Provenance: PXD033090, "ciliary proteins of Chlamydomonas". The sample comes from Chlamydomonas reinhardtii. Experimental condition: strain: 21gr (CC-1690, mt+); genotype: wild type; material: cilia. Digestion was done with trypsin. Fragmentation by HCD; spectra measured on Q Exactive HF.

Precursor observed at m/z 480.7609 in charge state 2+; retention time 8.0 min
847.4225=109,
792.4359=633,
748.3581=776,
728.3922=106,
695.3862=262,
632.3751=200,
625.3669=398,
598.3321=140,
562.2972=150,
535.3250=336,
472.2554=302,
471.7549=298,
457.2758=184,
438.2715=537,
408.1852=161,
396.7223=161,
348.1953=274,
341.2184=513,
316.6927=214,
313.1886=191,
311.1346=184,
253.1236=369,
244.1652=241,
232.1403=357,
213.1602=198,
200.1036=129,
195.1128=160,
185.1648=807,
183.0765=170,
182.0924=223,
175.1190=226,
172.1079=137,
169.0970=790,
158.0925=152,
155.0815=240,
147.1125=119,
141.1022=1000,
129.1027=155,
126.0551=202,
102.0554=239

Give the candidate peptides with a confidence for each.
1. QAEPPPPPK 0.99

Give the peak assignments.
102.0554 E immonium
129.1027 y1-H2O
147.1125 y1
172.1079 a2
182.0924 b2-H2O
183.0765 b2-NH3
200.1036 b2
244.1652 y2
311.1346 b3-H2O
316.6927 y6++
341.2184 y3
408.1852 b4-H2O
438.2715 y4
471.7549 parent-H2O++
472.2554 parent-H2O++ isotope
535.3250 y5
632.3751 y6